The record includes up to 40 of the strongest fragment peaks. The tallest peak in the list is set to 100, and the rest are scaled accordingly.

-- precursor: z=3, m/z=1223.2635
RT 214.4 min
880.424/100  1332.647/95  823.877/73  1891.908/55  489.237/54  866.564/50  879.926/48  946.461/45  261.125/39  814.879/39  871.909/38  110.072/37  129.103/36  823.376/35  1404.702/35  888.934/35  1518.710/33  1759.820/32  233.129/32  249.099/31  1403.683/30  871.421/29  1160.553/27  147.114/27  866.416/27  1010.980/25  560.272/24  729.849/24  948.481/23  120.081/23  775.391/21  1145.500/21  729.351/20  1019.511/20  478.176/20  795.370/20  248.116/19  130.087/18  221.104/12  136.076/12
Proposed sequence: QHNDEC[Carbamidomethyl]KHLLSLMGIPYLDAPSEAEASC[Carbamidomethyl]AALVK, probability 0.60
Identified fragments: y(1) (147.11), y(9) (948.48), y(10) (1019.51), y(13) (1332.65), y(14) (1403.68), y(15) (1518.71), y(18) (1891.91), y(18)^2 (946.46), b(15)^2 (888.93), y(1)-H2O (129.10), y(1)-NH3 (130.09), b(2)-H2O (248.12), b(2)-NH3 (249.10), b(12)-H2O^2 (729.35), b(12)-NH3^2 (729.85), b(13)-NH3^2 (795.37), b(14)-H2O^2 (823.38), b(14)-NH3^2 (823.88), b(15)-NH3 (1759.82), b(15)-H2O^2 (879.93), b(15)-NH3^2 (880.42), internal-PY-CO (233.13), internal-PY (261.13), internal-PYLD (489.24), internal-PYLDA (560.27), H immonium (110.07), Y immonium (136.08)

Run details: Derived from Homo sapiens. The sample: material: cell line; strain: IOSE397. The enzyme used for digestion was trypsin. Peptides were fragmented with HCD.